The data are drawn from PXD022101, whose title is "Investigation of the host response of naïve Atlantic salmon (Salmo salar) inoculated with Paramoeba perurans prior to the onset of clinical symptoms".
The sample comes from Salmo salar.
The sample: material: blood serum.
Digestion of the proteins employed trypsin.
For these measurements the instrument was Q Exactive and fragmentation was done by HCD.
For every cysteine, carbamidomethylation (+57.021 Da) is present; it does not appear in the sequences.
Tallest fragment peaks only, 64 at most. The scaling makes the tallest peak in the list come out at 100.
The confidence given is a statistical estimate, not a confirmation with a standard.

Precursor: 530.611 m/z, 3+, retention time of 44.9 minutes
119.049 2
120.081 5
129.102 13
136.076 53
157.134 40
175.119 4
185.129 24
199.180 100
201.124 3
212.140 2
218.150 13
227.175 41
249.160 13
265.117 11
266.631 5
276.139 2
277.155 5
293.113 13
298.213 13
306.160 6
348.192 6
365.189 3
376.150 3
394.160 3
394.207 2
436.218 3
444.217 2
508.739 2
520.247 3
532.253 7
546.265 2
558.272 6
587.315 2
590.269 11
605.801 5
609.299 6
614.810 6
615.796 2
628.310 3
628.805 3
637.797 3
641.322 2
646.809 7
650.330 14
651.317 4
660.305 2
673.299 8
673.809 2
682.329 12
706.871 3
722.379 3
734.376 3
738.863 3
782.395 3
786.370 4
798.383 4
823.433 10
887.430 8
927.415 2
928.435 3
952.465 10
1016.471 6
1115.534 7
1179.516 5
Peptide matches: no confident match
Precursor neutral mass: 1588.811 Da